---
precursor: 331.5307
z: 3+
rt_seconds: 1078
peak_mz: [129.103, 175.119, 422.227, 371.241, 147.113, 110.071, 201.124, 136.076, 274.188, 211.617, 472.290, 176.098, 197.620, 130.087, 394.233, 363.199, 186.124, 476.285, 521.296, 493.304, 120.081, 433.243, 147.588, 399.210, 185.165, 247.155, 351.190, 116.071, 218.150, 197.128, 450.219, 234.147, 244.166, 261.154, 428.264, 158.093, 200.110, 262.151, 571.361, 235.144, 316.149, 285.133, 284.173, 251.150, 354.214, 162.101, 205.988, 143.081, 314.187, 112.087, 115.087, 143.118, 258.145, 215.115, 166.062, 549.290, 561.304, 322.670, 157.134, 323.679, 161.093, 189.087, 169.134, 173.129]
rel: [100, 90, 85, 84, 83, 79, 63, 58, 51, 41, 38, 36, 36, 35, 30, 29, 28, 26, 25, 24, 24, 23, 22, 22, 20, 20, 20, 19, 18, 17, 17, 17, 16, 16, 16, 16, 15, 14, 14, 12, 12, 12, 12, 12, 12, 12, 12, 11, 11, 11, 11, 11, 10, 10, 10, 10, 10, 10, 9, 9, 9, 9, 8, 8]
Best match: RHGAVTPVR
Certainty: 99%
Mods: none | Error: +2.7 ppm | Share of listed intensity explained: 44% | Backbone bonds with an ion: 7 of 8 | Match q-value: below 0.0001
Ion assignments:
175.119  y1
422.227  b4
371.241  y3
110.071  H immonium
274.188  y2
211.617  b4++
472.290  y4
176.098  b3++
394.233  a4
186.124  y3++
521.296  b5
493.304  a5
147.588  b2++
351.190  b3
261.154  b5++
158.093  y1-NH3
571.361  y5
354.214  y3-NH3
112.087  R-NH3 immonium

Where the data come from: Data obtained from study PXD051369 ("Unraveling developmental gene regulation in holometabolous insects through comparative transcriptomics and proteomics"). Sample species: Bombyx mori. Sample conditions: material: whole animal; time: pupa, day 3 post-pupation; stage: pupa. Proteolysis: trypsin. Mass spectrometer Orbitrap Exploris 480, fragmentation HCD.